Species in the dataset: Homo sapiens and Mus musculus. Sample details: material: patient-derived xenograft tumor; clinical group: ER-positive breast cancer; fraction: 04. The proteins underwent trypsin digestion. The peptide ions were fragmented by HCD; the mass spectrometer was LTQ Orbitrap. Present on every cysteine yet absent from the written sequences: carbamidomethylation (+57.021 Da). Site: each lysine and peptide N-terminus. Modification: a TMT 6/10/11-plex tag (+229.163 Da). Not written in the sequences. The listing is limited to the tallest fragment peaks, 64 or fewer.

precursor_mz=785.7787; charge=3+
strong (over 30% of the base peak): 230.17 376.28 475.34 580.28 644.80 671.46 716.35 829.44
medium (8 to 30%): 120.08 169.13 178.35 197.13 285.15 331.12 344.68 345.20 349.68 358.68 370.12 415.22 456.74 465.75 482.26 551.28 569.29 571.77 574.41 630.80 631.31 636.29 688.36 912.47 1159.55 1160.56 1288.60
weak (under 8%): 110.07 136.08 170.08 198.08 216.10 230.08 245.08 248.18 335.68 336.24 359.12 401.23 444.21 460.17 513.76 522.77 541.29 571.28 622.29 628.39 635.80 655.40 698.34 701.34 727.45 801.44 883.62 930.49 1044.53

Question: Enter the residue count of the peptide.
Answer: It contains 17 residues.

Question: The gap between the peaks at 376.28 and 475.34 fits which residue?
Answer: Subtraction gives 99.06, which matches the residue mass of valine (V) (99.07).

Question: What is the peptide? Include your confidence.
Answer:
  DHSFLTNDELAVLPVVK 0.99

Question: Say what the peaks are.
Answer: 110.07 Imm-H | 120.08 Imm-F | 169.13 int PV-CO | 197.13 int PV | 216.10 int TN | 230.08 int ND | 230.17 cleaved tag | 245.08 int DE | 285.15 b3++ | 331.12 int TND | 336.24 y4++ | 345.20 b1 | 349.68 b4-H2O++ | 358.68 b4++ | 359.12 int NDE | 376.28 y1 | 415.22 b5++ | 444.21 int LTND | 456.74 b6-H2O++ | 460.17 int TNDE | 465.75 b6++ | 475.34 y2 | 482.26 b2 | 513.76 b7-H2O++ | 522.77 b7++ | 541.29 a3 | 551.28 b3-H2O | 569.29 b3 | 571.28 b8-H2O++ | 571.77 b8-NH3++ | 574.41 y3 | 580.28 b8++ | 635.80 b9-H2O++ | 636.29 b9-NH3++ | 644.80 b9++ | 671.46 y4 | 688.36 a4 | 698.34 b4-H2O | 701.34 b10++ | 716.35 b4 | 801.44 a5 | 829.44 b5 | 883.62 y6 | 912.47 b6-H2O | 930.49 b6 | 1044.53 b7 | 1159.55 b8 | 1160.56 b8 M+1 | 1288.60 b9

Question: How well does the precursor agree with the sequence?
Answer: The expected m/z is 785.7823, making the error -4.6 ppm.

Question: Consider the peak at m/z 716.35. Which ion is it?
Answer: Identity of m/z 716.35: b4 - the first 4 residues (DHSF), charge 1+.